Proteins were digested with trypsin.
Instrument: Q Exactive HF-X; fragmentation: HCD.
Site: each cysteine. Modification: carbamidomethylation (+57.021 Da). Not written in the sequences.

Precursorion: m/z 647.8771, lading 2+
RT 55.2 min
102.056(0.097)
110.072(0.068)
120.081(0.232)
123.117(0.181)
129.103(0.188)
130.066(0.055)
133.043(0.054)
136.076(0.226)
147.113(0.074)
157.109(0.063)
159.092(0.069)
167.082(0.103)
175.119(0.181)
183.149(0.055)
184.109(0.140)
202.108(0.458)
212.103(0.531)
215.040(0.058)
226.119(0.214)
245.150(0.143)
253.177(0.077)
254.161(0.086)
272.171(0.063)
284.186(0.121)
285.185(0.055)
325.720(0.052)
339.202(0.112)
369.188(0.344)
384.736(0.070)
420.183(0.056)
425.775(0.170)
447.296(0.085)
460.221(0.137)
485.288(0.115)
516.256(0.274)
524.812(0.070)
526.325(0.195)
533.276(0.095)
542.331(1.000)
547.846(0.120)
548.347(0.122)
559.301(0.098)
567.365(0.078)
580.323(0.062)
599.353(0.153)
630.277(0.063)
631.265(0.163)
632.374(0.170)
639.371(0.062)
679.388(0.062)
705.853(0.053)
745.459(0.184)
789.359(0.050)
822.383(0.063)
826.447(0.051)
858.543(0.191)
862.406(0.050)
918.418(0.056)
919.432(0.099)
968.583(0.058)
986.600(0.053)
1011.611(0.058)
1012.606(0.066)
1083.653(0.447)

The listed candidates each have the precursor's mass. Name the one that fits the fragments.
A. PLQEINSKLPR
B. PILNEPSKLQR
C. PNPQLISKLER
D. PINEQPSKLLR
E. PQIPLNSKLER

PNPQLISKLER, labeled C. How many b and y ions does each candidate match? 4 for A, 2 for B, 9 for C, 2 for D and 5 for E.

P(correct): 0.99
Fragment ions:
E immonium 102.056
y1-H2O 157.109
y1 175.119
a2 184.109
b2 212.103
int PQL 339.202
y8-NH3++ 485.288
b5-NH3 533.276
y9++ 542.331
y10++ 599.353
y5 632.374
precursor-NH3++ 639.371
y6 745.459
y7 858.543
y8-H2O 968.583
y8 986.600
y9 1083.653